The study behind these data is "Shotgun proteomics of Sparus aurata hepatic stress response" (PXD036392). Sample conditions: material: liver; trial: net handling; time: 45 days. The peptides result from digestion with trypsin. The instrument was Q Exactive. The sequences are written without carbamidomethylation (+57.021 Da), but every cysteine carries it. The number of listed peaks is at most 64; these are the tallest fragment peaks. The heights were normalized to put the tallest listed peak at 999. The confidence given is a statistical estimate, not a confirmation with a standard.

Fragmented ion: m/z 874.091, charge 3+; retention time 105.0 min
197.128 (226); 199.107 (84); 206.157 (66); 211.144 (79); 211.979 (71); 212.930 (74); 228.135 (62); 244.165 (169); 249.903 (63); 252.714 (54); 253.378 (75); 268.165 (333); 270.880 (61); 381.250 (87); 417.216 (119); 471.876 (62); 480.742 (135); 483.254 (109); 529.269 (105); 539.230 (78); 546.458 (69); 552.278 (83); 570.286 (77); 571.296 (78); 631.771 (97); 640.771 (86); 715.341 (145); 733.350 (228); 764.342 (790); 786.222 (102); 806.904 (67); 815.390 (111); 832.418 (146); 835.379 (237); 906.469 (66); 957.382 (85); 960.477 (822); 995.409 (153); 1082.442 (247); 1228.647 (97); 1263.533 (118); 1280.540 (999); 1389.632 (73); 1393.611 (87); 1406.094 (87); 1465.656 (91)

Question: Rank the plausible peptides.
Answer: PASLNSYVQPVALPTSCAPAGTMCK
Conf.: very strong, 99%

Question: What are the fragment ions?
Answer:
1280.54	y12
960.48	b9
764.34	y7
268.17	int PVA
1082.44	y10
835.38	y8
733.35	b7
197.13	int PV
995.41	y9
832.42	b8
715.34	b7-H2O
815.39	b8-NH3
483.25	b5
631.77	y12-H2O++
381.25	int PVAL
640.77	y12++
199.11	int PT
552.28	b6-H2O
211.14	int LP
539.23	y4
570.29	b6
228.14	a3

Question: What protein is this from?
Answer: trypsin (LOC115566656, A0A671WIL2), residues 145 to 169 (other genes whose proteins hold it: 1).

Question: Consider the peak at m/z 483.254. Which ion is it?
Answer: m/z 483.254: b5, the first 5 residues (PASLN), charge 1+.